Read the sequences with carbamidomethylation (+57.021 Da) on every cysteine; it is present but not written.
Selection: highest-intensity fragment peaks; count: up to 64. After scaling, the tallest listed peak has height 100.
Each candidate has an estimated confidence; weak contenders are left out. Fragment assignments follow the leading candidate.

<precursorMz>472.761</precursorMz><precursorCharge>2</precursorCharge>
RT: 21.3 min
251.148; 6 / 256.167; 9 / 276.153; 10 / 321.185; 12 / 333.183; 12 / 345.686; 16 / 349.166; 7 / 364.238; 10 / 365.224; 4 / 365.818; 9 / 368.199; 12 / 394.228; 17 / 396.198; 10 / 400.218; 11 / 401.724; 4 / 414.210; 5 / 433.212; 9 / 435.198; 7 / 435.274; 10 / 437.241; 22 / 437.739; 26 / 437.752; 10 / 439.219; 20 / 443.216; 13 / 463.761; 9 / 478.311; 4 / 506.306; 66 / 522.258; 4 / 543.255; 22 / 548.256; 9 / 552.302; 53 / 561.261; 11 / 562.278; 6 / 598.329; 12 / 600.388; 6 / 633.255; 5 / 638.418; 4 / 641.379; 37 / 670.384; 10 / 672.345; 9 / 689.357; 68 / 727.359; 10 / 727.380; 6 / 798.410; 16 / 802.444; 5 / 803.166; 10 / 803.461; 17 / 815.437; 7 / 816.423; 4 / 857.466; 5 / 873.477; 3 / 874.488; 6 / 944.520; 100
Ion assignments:
ion	m/z
y2 +EK	276.15
y3 +Y	439.22
y4 +L	552.30
y5 +H	689.36
y6 +I	802.44
y6²⁺	401.72
y7 +A	873.48
y7²⁺	437.24
b3 +AAI	256.17
b5 +HL	506.31
b7 +YE	798.41
a5	478.31
prec-H2O²⁺	463.76
prec	944.52
HLY internal	414.21
HLYE internal	543.26
Match: AAIHLYEK
Confidence in the match: 99%
Theoretical neutral mass: 943.5127 Da; Cleavages seen: 7 of 7; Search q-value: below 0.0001; Organism: Caulobacter vibrioides; Neutral mass: 943.507 Da

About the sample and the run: The sample originates from Caulobacter vibrioides NA1000. Experimental condition: strain: NA1000; medium: PYE. Cleavage enzyme: trypsin. The instrument in this experiment was timsTOF Pro.